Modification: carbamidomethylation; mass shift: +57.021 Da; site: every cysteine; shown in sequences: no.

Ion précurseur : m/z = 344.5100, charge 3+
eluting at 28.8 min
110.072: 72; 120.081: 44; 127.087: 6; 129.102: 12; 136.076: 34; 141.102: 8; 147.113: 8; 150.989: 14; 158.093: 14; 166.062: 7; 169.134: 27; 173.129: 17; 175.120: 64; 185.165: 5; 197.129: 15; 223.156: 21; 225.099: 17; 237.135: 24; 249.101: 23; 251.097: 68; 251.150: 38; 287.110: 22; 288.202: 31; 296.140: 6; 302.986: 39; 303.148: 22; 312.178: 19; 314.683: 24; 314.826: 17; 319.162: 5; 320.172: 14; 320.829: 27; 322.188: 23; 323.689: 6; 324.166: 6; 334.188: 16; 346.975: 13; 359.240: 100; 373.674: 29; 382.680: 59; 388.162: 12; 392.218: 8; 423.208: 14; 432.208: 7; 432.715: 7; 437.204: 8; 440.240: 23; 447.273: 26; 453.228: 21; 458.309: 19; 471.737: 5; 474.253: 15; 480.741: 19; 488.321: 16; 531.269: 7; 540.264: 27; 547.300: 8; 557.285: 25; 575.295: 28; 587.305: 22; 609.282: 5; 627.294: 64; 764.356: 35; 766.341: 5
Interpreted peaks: immonium H = 110.072, immonium F = 120.081, a2 = 141.102, y1-NH3 = 158.093, y1 = 175.120, y8+++ = 320.829, y2 = 322.188, int. VHS = 324.166, int. PVH = 334.188, y6-H2O++ = 373.674, y6++ = 382.680, y7-H2O++ = 423.208, y3 = 453.228, y8-H2O++ = 471.737, y8++ = 480.741, y4 = 540.264, y5-H2O = 609.282, y5 = 627.294, y6 = 764.356
Likeliest peptide: APVHSSMFR (high)
Chemical formula: C45H70N14O12S; Theoretical neutral mass: 1030.5018 Da; Intensity explained: 38%; Species: Homo sapiens; Observed mass: 1030.508 Da; Residues whose order the peaks leave open: P2-V3

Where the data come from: Taxon: Homo sapiens. The proteins underwent trypsin digestion. Note that fragmentation was by HCD.